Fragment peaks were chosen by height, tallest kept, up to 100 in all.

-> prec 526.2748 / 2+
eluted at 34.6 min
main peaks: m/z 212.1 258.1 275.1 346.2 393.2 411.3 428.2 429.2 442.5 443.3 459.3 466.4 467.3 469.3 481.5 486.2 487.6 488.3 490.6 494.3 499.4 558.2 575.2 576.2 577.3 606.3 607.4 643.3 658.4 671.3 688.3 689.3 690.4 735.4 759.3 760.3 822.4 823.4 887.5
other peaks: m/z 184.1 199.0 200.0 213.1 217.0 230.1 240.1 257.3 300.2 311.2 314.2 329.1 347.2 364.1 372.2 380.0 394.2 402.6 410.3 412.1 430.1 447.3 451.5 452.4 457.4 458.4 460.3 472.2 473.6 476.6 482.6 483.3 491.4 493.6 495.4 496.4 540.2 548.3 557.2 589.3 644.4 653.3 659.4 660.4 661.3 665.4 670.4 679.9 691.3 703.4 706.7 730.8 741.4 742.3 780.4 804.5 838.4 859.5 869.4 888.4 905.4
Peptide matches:
  QTSEFIAQK	99%
Modifications: none | Chemical formula: C46H74N12O16 | Calculated mass: 1050.5346 Da | Explained intensity: 46% | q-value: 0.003 | Species: Mesomycoplasma hyopneumoniae | Observed mass: 1050.535 Da | Order not shown by the fragments: Q1-T2
Fragment matches: b2-H2O = 212.1, b2 = 230.1, y2-NH3 = 258.1, y2 = 275.1, b3-NH3 = 300.2, y3 = 346.2, b4-H2O = 428.2, b4-NH3 = 429.2, b4-NH3 M+1 = 430.1, y4 = 459.3, y4 M+1 = 460.3, b5-H2O = 575.2, b5-NH3 = 576.2, b5-NH3 M+1 = 577.3, y5-NH3 = 589.3, y5 = 606.3, y5 M+1 = 607.4, b6-H2O = 688.3, y6 = 735.4, b7-H2O = 759.3, y7 = 822.4, y7 M+1 = 823.4, b8-H2O = 887.5, b8 = 905.4

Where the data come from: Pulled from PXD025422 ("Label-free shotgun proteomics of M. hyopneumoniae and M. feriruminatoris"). Organisms in this study: Mesomycoplasma hyopneumoniae 232 and Mycoplasma feriruminatoris. Experimental condition: strain: 232; material: cells; medium: Hayflick medium without glucose with 0.5% sodium pyruvate; time: 48 h growth. The protease here was trypsin. These are CID spectra acquired on LTQ Orbitrap Velos. Fragment masses are of low resolution, good to about 0.5 m/z.